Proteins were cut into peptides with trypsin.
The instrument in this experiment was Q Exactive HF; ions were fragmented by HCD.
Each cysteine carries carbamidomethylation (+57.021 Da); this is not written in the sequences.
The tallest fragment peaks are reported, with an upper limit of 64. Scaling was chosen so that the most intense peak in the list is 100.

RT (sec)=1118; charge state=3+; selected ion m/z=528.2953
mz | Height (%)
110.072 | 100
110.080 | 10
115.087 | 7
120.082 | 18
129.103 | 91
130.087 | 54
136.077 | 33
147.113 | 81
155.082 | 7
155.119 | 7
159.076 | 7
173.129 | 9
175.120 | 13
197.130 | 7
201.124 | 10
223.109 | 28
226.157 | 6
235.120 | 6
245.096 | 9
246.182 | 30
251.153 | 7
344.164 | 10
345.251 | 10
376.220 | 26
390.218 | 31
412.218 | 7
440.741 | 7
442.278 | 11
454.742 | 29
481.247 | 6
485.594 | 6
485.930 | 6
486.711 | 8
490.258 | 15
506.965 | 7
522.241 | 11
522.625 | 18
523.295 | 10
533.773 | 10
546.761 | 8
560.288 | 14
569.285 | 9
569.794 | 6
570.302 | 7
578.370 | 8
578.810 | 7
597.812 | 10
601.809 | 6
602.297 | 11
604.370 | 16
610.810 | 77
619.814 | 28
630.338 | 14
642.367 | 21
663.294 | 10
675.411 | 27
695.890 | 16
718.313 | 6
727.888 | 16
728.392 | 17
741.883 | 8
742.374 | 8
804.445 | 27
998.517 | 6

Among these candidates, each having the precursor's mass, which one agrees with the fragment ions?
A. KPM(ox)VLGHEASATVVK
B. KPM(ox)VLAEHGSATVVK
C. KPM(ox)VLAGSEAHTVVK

Candidate A. Count of matched b and y ions: 17 for A, 12 for B and 9 for C.

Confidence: almost certain
Peak identities: 110.072 (immonium H) | 129.103 (y1-H2O) | 130.087 (y1-NH3) | 147.113 (y1) | 159.076 (internal AS) | 173.129 (y3++) | 201.124 (internal TV) | 226.157 (b2) | 245.096 (internal PM(ox)) | 246.182 (y2) | 344.164 (internal PM(ox)V) | 345.251 (y3) | 390.218 (b7++) | 454.742 (b8++) | 481.247 (b9-H2O++) | 485.594 (y14+++) | 485.930 (y14+++ 13C) | 490.258 (b9++) | 506.965 (prec-CH4SO+++) | 522.625 (prec-NH3+++) | 533.773 (b10++) | 560.288 (b11-H2O++) | 569.285 (b11++) | 578.370 (b6-CH4SO) | 604.370 (y6) | 610.810 (b12-H2O++) | 619.814 (b12++) | 642.367 (b6) | 675.411 (y7) | 695.890 (y14-CH4SO++) | 727.888 (y14++) | 728.392 (y14++ 13C) | 804.445 (y8) | 998.517 (y10)